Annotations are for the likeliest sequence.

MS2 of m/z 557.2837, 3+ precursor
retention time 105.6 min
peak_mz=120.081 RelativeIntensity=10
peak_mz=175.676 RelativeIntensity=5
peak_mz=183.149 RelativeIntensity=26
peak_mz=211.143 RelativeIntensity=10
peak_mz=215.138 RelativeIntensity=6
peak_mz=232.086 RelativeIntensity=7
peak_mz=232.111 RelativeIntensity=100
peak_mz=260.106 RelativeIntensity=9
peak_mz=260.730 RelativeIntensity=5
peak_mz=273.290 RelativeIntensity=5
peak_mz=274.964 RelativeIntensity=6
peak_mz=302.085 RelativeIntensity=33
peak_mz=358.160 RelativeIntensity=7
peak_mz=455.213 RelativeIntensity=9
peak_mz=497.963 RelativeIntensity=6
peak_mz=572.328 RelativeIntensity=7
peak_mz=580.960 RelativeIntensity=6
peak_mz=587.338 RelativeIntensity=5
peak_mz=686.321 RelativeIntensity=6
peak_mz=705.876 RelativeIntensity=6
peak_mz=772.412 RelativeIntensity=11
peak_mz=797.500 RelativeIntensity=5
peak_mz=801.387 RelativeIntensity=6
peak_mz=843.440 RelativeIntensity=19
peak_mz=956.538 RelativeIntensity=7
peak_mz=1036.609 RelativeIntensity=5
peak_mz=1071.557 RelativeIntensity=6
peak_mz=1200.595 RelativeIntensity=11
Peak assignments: a2 = 232.11, int. PL-CO = 183.15, y7 = 843.44, y6 = 772.41, y10 = 1200.60, imm(F) = 120.08, int. PL = 211.14, int. PLED = 455.21, b2 = 260.11, y4 = 572.33, y8 = 956.54, int. LED = 358.16, y9 = 1071.56, y12++ = 705.88
Top hit: C[Carbamidomethyl]VPLEDLAAEFHLR
Reliability: almost certain, 99%
Modified residues: carbamidomethylation on C1; Molecular formula: C74H116N20O22S; Error: -0.1 ppm; Backbone bonds with an ion: 7 of 13; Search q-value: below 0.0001; Precursor neutral mass: 1668.829 Da; Order not fixed by the main ion series: C1-V2, P3-L4, A9-E10, F11-R14

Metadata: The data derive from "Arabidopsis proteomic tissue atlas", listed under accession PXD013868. The sample analysed here came from Arabidopsis thaliana. Protein digestion was performed with trypsin. MS instrument: Q Exactive HF | fragmentation: HCD.